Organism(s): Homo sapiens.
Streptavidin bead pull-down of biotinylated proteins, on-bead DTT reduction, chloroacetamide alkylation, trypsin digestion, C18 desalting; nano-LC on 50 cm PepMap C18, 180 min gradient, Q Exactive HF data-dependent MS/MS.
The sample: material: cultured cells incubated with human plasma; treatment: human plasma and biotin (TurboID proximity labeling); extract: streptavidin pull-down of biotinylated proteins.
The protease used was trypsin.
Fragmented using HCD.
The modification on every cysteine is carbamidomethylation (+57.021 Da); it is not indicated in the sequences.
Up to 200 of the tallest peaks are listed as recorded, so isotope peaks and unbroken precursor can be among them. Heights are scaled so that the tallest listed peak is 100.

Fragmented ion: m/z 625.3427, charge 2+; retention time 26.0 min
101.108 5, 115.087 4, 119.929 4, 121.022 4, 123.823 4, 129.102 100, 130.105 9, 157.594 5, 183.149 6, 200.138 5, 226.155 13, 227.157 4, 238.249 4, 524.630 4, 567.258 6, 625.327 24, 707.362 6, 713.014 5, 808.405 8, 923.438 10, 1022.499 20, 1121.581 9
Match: KVVDTTKESSR, probability 99%
Formula: C51H92N16O20 | Monoisotopic mass: 1248.6674 Da | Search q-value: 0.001
Marked peaks: 101.11 [a1] | 707.36 [y6] | 808.41 [y7] | 923.44 [y8] | 1022.50 [y9] | 1121.58 [y10]